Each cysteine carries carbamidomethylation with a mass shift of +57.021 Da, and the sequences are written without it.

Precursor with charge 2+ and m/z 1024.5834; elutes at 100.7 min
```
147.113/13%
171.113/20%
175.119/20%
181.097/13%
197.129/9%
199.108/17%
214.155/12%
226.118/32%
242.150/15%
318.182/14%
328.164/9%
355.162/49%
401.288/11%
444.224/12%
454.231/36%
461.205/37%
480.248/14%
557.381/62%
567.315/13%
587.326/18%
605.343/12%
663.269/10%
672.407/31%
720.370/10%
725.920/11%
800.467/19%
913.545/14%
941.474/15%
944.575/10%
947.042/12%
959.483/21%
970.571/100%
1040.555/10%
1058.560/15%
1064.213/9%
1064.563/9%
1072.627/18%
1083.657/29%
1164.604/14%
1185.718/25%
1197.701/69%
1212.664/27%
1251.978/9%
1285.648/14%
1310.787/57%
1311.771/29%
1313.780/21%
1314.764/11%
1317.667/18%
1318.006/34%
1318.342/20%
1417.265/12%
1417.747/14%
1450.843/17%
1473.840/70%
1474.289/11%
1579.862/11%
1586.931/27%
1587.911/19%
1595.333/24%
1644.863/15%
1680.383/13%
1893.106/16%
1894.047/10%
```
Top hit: GSIGFLYLNIGLQN[Deamidated]GVLLR [99%]
Theoretical neutral mass: 2047.1466 Da; Precursor error: +2.8 ppm; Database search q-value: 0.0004; Precursor neutral mass: 2047.152 Da; Stretches of unproven order: G1-F5, G15-V16
Peaks accounted for: y1 at 175.119 | y3 at 401.288 | y5 at 557.381 | y6 at 672.407 | y7 at 800.467 | y8 at 913.545 | y9 at 970.571 | y10 at 1083.657 | y11 at 1197.701 | y12 at 1310.787 | y13 at 1473.840 | y14 at 1586.931 | b5-H2O at 444.224 | b7-H2O at 720.370 | int(IGF) at 318.182

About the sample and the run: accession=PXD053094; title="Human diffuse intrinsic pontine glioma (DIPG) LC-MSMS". Species sampled: Homo sapiens. Experimental condition: material: anti-Flag immunoprecipitate from whole-cell lysate; extract: Flag affinity pull-down, SDS-PAGE gel bands. The digestion used trypsin. Tandem mass spectra were obtained on Q Exactive HF by means of HCD fragmentation.